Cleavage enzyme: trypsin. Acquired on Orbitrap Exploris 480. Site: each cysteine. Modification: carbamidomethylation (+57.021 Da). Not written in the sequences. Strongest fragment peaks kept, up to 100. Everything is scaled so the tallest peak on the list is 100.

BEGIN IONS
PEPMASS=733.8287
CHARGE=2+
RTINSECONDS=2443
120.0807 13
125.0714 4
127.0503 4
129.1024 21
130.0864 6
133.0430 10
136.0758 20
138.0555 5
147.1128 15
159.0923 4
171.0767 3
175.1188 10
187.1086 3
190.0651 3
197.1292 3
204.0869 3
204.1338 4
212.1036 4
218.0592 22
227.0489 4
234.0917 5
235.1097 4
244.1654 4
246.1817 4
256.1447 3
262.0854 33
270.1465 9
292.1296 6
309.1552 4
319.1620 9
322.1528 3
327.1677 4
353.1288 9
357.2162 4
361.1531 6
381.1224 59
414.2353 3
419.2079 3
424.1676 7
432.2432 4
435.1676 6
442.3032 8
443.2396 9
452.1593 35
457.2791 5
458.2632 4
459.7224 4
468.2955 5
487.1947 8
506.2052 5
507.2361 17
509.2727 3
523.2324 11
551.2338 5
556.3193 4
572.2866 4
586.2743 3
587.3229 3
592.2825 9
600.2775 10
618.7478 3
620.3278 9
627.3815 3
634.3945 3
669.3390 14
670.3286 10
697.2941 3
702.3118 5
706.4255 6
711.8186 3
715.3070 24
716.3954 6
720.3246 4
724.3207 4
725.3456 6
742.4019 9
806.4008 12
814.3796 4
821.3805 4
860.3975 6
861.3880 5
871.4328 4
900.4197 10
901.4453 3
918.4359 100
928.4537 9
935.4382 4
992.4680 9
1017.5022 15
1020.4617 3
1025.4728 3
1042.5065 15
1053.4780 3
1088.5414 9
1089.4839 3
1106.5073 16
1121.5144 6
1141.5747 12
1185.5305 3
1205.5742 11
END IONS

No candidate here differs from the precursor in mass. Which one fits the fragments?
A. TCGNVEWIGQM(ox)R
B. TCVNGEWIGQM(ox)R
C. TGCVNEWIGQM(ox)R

Option B, TCVNGEWIGQM(ox)R. b and y ions matched in the spectrum: 8 for A, 11 for B and 6 for C.

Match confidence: 0.99
Annotated peaks: 175.12 y1, 322.15 y2, 507.24 y4, 620.33 y5, 806.40 y6, 935.44 y7, 992.47 y8, 1106.51 y9, 1205.57 y10, 262.09 b2, 361.15 b3, 443.24 y4-CH4SO, 556.32 y5-CH4SO, 742.40 y6-CH4SO, 1042.51 y9-CH4SO, 1089.48 y9-NH3, 1141.57 y10-CH4SO, 234.09 a2, 133.04 imm(C(cam)), 159.09 imm(W)